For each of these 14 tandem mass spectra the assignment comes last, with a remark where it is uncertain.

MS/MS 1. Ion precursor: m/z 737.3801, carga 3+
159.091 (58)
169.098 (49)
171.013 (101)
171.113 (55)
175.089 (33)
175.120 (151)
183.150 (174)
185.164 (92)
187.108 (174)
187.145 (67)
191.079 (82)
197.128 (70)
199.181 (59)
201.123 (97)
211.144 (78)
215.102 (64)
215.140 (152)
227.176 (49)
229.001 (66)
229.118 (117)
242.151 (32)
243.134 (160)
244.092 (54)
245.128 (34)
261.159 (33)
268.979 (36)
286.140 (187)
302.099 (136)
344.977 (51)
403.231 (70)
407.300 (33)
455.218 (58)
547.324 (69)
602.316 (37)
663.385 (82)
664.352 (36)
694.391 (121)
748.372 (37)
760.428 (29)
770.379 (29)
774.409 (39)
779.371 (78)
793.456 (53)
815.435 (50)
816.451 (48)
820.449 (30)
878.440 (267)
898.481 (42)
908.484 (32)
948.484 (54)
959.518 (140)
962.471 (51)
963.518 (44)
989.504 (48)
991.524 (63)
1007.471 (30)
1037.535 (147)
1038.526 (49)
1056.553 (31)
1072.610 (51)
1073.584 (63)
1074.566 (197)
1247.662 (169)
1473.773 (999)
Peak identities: nothing assigned
Sequence: no confident match

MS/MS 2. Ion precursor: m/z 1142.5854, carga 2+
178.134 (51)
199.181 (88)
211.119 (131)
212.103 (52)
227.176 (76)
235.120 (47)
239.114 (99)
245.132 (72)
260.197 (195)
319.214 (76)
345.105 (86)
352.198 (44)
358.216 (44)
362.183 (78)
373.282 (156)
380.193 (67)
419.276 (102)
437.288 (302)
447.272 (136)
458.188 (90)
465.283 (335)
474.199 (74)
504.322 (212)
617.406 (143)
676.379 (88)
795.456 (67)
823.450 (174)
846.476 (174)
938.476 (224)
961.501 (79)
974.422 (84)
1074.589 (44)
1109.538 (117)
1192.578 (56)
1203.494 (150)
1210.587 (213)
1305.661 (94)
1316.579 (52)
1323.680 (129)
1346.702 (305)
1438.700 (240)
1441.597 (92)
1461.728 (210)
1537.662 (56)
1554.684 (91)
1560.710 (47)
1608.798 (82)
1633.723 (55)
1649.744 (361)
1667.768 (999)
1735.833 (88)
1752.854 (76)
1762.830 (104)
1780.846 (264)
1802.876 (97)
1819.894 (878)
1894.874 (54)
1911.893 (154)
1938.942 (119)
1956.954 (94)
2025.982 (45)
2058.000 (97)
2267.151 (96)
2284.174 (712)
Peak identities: nothing assigned
Sequence: unassigned

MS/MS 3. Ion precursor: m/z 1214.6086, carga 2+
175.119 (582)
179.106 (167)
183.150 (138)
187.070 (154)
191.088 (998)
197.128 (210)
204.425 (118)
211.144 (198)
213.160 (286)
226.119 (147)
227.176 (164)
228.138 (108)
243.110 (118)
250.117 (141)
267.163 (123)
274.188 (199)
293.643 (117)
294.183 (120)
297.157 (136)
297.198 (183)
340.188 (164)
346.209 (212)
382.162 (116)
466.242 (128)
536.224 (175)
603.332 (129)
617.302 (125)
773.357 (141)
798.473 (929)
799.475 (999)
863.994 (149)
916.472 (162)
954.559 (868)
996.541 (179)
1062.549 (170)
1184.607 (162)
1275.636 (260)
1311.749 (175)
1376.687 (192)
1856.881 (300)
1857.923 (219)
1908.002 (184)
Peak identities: nothing assigned
Sequence: unassigned

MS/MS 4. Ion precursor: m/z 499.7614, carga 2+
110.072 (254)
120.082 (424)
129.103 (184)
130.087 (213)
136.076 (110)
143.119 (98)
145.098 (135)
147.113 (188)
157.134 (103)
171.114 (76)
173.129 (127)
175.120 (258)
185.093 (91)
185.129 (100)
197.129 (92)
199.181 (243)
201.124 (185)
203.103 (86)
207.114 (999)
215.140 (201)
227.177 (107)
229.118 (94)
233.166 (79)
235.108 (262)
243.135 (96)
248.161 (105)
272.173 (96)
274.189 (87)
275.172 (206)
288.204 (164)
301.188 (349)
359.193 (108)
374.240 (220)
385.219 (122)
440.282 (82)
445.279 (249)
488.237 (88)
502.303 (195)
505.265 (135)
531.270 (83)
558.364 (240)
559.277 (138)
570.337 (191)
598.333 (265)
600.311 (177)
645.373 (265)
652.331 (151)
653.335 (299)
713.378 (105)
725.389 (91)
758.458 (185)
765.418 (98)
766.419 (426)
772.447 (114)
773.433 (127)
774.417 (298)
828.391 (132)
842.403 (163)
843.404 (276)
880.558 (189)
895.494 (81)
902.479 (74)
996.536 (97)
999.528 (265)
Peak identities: nothing assigned
Sequence: none found

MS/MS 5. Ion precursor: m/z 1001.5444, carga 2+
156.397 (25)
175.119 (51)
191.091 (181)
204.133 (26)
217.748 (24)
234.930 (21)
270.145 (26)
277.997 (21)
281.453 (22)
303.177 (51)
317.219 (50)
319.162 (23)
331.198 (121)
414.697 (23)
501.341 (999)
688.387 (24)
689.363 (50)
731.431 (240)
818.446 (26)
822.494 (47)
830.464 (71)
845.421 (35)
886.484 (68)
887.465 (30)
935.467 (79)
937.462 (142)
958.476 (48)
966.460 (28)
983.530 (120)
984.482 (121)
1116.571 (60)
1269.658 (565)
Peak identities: nothing assigned
Sequence: not identified

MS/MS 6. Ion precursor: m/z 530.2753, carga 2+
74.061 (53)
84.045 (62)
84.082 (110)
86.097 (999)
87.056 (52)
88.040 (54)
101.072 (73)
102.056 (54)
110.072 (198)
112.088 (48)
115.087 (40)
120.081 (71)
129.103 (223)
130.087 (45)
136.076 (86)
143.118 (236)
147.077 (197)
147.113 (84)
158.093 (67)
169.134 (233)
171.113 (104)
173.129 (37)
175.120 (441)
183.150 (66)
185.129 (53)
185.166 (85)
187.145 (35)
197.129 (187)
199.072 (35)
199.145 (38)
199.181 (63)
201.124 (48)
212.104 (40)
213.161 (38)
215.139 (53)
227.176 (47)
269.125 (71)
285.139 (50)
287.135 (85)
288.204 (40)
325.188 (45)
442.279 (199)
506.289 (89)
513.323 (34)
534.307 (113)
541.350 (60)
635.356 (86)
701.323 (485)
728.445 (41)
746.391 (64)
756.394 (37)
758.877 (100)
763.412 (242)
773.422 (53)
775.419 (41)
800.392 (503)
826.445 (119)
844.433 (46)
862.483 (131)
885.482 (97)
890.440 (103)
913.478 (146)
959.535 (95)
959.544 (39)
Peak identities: {"147.077": "y2 +AG", "701.323": "b6", "800.392": "b7 +V", "913.478": "b8 +L", "285.139": "b5-NH3++", "885.482": "a8", "86.097": "immonium L/I", "87.056": "immonium N", "88.040": "immonium D", "112.088": "immonium R-NH3"}
Sequence: RLNSDDVLAG (prob. 0.40)

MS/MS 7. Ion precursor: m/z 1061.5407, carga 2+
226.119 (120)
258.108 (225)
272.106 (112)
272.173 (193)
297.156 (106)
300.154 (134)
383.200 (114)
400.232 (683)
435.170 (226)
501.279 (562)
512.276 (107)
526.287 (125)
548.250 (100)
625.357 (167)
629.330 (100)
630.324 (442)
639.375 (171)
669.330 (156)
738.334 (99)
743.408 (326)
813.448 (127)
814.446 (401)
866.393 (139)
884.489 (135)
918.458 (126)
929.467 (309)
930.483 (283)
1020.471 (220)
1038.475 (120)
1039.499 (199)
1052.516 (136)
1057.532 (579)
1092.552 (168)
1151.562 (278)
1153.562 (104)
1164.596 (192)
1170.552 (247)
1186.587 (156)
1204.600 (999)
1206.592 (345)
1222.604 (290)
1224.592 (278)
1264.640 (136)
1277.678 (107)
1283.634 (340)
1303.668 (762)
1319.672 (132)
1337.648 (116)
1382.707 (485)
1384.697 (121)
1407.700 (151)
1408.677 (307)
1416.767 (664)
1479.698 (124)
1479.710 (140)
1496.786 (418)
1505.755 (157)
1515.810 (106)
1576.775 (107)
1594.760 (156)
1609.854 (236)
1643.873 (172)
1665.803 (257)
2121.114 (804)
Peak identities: nothing assigned
Sequence: no confident match

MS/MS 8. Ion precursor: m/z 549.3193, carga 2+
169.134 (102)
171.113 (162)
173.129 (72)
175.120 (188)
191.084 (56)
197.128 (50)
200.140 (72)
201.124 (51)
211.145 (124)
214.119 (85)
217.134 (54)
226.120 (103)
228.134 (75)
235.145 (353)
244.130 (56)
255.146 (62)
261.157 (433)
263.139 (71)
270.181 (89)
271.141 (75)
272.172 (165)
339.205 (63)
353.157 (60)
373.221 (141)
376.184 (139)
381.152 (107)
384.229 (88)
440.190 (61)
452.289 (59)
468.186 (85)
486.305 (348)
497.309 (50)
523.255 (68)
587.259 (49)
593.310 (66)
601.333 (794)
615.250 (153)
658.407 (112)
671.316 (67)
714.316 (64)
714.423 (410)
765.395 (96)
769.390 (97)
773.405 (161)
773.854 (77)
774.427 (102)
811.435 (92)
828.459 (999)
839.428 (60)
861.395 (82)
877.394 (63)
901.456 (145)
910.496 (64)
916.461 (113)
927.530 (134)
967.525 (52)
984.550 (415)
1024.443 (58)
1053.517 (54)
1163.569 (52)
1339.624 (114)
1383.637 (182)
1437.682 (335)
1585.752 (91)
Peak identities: {"175.120": "y1 +R", "828.459": "y8", "927.530": "y9 +V", "171.113": "b2 +VA", "270.181": "b3 +V", "811.435": "y8-NH3", "910.496": "y9-NH3"}
Sequence: VAVPAGVTVER (prob. 0.40)

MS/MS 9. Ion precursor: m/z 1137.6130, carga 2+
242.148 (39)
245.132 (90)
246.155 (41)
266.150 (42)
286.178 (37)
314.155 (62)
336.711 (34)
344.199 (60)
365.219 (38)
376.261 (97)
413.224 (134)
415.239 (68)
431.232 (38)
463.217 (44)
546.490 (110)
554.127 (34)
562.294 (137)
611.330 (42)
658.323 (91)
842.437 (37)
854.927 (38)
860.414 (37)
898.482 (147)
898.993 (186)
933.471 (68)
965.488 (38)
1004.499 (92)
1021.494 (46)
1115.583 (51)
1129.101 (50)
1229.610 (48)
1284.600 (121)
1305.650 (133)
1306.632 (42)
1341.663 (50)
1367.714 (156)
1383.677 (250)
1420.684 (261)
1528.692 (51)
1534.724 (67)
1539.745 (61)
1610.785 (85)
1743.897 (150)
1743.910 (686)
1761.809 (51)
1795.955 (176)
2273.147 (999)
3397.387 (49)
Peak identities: nothing assigned
Sequence: unassigned

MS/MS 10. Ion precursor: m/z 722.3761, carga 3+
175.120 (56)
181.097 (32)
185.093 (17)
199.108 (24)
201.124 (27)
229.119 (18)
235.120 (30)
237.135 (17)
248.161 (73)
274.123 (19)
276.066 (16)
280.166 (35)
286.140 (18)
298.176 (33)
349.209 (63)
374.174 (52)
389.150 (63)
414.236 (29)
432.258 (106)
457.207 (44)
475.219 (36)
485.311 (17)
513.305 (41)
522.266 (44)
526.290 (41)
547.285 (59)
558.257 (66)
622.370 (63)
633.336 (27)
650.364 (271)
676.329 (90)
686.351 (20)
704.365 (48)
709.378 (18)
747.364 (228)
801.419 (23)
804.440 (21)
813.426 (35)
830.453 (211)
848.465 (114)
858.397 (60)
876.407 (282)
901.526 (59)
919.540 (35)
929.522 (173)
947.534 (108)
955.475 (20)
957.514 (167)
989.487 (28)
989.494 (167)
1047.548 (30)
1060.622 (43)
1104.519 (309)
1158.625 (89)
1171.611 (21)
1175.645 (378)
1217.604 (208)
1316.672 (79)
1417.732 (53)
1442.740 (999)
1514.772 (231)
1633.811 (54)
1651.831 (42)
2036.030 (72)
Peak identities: nothing assigned
Sequence: no reliable match

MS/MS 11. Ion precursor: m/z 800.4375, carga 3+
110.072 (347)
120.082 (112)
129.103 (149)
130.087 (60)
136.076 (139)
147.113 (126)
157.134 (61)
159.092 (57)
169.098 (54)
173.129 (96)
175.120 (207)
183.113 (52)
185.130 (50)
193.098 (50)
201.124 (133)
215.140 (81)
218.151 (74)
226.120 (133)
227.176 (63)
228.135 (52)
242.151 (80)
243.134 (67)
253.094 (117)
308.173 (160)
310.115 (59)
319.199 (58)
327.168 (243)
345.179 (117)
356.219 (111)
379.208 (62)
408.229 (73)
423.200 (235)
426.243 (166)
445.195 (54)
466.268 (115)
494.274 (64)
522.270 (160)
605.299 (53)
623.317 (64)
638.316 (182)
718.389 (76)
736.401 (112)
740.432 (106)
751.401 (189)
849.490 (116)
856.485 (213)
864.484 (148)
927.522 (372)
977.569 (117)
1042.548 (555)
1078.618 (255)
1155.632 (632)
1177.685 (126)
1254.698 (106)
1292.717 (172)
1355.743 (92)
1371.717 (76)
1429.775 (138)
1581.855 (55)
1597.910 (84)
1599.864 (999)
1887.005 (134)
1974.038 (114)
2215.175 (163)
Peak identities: {"175.120": "y1 +R", "1887.005": "y17", "1974.038": "y18 +S", "2215.175": "y21 +GAL", "185.130": "b2 +AL", "242.151": "b3 +G", "740.432": "y7-NH3", "1155.632": "y22-H2O++", "157.134": "a2", "136.076": "immonium Y"}
Sequence: ALGALSPYVLRDEDAAPVATTLR (prob. 0.30)

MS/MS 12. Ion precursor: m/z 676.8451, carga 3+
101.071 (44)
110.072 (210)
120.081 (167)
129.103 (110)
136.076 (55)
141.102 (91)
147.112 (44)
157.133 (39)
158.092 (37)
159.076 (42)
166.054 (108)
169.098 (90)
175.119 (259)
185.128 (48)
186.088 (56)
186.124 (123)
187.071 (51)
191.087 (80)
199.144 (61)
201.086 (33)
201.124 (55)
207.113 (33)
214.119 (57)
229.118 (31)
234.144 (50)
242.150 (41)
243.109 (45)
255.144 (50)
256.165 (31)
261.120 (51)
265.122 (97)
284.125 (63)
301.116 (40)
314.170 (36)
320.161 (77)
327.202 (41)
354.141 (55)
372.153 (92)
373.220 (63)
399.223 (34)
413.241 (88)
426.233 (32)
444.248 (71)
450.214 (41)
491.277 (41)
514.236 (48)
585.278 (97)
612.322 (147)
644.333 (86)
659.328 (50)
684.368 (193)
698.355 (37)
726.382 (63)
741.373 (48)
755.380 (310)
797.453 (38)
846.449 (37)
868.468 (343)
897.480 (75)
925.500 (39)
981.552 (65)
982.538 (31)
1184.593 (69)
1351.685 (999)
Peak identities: nothing assigned
Sequence: no peptide assigned

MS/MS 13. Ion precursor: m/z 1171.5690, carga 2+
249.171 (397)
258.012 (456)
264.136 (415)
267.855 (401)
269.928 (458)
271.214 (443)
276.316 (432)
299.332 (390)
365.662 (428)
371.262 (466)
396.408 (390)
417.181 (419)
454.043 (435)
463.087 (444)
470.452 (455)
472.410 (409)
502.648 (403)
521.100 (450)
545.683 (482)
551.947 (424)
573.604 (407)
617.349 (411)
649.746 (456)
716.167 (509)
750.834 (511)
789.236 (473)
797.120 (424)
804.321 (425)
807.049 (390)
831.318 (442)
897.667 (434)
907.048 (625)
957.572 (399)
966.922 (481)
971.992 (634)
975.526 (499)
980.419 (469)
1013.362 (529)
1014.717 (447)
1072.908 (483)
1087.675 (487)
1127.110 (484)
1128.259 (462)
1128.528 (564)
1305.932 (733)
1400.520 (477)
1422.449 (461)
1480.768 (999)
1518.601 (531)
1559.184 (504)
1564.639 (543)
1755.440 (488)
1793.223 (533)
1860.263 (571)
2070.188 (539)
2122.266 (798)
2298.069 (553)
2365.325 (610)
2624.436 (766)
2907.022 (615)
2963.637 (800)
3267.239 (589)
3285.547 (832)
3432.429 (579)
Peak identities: nothing assigned
Sequence: unidentified

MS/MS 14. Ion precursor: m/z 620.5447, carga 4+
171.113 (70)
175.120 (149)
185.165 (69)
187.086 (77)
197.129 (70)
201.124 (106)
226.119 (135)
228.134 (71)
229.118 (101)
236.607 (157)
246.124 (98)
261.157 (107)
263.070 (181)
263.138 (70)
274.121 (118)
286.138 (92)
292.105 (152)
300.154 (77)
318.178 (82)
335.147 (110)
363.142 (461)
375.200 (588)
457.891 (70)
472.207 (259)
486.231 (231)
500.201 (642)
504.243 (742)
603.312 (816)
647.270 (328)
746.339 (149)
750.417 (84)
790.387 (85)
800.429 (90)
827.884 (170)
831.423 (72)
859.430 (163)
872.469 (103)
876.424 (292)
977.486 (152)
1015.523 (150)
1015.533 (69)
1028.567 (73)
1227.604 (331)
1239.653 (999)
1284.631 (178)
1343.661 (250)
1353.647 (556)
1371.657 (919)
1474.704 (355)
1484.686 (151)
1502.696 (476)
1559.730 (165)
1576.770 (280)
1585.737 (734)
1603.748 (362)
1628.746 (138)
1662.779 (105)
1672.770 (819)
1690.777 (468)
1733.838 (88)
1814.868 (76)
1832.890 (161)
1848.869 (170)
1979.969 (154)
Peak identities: nothing assigned
Sequence: no confident match

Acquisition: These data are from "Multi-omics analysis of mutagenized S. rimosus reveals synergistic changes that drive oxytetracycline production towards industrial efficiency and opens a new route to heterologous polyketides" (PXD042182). Sample origin: Streptomyces rimosus subsp. rimosus. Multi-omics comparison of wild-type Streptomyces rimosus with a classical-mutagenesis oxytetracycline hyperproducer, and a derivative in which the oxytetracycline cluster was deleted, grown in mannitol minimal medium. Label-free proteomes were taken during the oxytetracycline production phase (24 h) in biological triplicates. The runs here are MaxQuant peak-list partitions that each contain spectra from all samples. Digest: trypsin. Source instrument: Q Exactive HF. Fragments with a clear isotope pattern were recalculated as singly charged ions.